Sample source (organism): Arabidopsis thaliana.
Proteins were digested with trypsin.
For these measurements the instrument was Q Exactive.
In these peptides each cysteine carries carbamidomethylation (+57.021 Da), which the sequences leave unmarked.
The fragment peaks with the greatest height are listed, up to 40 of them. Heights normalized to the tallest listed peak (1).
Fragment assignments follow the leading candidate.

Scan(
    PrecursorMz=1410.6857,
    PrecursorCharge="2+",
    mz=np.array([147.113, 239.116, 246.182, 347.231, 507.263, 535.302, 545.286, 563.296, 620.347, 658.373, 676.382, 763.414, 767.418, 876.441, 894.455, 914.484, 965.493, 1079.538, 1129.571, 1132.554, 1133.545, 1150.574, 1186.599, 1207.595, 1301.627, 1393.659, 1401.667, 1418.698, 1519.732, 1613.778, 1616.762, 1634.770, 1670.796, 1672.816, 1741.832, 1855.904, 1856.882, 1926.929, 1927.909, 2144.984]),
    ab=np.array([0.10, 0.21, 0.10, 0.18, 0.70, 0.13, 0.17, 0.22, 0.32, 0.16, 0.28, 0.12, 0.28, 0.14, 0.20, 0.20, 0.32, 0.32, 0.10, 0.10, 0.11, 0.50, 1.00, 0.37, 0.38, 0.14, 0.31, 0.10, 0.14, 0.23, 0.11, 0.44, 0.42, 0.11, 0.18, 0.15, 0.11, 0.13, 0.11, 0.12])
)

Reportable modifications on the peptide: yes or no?
Yes, namely deamidation on N17.

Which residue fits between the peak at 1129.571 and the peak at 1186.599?
Measured gap 57.028 versus residue mass 57.021: a match to glycine (G).

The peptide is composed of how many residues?
Residues: 27.

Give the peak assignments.
147.11 → y1
239.12 → b2
246.18 → y2
347.23 → y3
507.26 → y4
535.30 → a6
545.29 → b6-18
563.30 → b6
620.35 → y5
658.37 → b7-18
676.38 → b7
763.41 → b8
767.42 → y6
876.44 → b9-18
894.46 → b9
914.48 → y7
965.49 → b10
1079.54 → b11
1129.57 → y9
1132.55 → b12-18
1133.55 → b12-17
1150.57 → b12
1186.60 → y10
1207.60 → b13
1301.63 → y11
1401.67 → prec-18(2+)
1418.70 → b15
1519.73 → b16
1613.78 → y14
1616.76 → b17-18
1634.77 → b17
1670.80 → y15
1741.83 → y16
1926.93 → y18
2144.98 → y20

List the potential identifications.
1. HTGPGILSMANAGPNTN[+0.9840]GSQFFICTVK | 99%